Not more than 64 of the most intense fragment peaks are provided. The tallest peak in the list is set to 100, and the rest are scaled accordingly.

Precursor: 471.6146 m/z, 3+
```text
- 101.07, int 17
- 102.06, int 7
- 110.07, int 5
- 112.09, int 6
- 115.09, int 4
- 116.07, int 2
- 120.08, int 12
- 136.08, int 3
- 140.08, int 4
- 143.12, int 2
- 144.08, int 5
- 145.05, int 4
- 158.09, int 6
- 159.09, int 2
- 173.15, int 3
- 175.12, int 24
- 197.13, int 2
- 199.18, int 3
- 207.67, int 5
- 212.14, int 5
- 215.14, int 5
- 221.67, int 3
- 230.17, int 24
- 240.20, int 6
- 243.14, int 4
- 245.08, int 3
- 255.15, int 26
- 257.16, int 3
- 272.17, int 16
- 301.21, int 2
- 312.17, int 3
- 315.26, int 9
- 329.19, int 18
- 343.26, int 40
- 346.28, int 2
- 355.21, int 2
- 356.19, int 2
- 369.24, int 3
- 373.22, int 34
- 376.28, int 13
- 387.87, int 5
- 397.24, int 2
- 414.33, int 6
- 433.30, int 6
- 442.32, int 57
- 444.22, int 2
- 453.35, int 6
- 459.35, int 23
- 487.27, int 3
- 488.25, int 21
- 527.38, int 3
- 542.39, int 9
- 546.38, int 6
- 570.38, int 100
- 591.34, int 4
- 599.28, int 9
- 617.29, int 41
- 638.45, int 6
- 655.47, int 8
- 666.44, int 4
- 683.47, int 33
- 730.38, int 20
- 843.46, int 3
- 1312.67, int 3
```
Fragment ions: 570.38 [b(3)] | 442.32 [b(2)] | 617.29 [y(5)] | 343.26 [b(1)] | 373.22 [y(3)] | 683.47 [b(4)] | 255.15 [y(2)-NH3] | 230.17 [whole tag] | 175.12 [y(1)] | 488.25 [y(4)] | 730.38 [y(6)] | 101.07 [immonium Q] | 272.17 [y(2)] | 315.26 [a(1)] | 599.28 [y(5)-H2O] | 542.39 [a(3)] | 655.47 [a(4)] | 102.06 [immonium E] | 158.09 [y(1)-NH3] | 112.09 [immonium R-NH3] | 414.33 [a(2)] | 215.14 [int LE-CO] | 243.14 [int LE] | 666.44 [b(4)-NH3] | 843.46 [y(7)] | 245.08 [int ED] | 356.19 [y(3)-NH3] | 355.21 [y(3)-H2O]
Peptide candidates: {"[TMT6plex]-LVQLLEDTPR": 0.99}
Mods: a TMT 6/10/11-plex tag on the N-terminus
Elemental formula: C60[13C]4H110N15[15N]O19
Share of listed intensity explained: 74%
Bonds covered: 9 of 9
Source protein: Tryptophan synthase alpha chain (trpA, Q0K8H7)
Location: 236-245
Species: Cupriavidus necator
Neutral mass: 1411.822 Da
Order not fixed by the main ion series: none

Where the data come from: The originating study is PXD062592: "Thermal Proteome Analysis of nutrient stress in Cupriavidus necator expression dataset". Organism: Cupriavidus necator H16. Experimental condition: strain: H16; material: cells. Cleaved with trypsin. MS instrument: Q Exactive. Fragment peaks have been charge-reduced to 1+ wherever their charge could be determined.